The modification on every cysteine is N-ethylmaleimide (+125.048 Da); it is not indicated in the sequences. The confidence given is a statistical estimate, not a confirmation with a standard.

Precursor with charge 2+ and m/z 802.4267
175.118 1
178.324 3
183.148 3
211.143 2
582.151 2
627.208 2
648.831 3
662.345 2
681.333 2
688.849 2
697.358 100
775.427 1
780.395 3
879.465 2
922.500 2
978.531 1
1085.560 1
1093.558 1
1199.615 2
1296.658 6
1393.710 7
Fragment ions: 175.118 y1, 183.148 a2, 211.143 b2, 648.831 y11²⁺, 662.345 y6, 688.849 y12-NH3²⁺, 697.358 y12²⁺, 775.427 y7, 922.500 y8, 1085.560 y9, 1199.615 y10, 1296.658 y11, 1393.710 y12
Proposed sequence: PLPPNYFISVVSDR - 99%
Formula: C75H114N18O21; Monoisotopic mass: 1602.8406 Da; Mass error: -1.1 ppm; Explained intensity: 89%; Bond coverage: 8 of 13; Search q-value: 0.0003; Cleavage: one end was not made by the enzyme; Order not shown by the fragments: P1-L2, S9-D13

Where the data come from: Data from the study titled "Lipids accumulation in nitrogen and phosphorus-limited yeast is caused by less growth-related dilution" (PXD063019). The study's record names Yarrowia lipolytica and Rhodotorula toruloides. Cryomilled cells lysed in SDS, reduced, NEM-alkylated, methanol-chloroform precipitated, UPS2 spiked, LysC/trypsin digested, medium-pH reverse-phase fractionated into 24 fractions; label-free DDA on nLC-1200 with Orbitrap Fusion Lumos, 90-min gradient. The sample: strain: IFO0880; material: cells; method: label-free data-dependent acquisition, Orbitrap Fusion Lumos. For digestion, trypsin was used. Fragmented by HCD.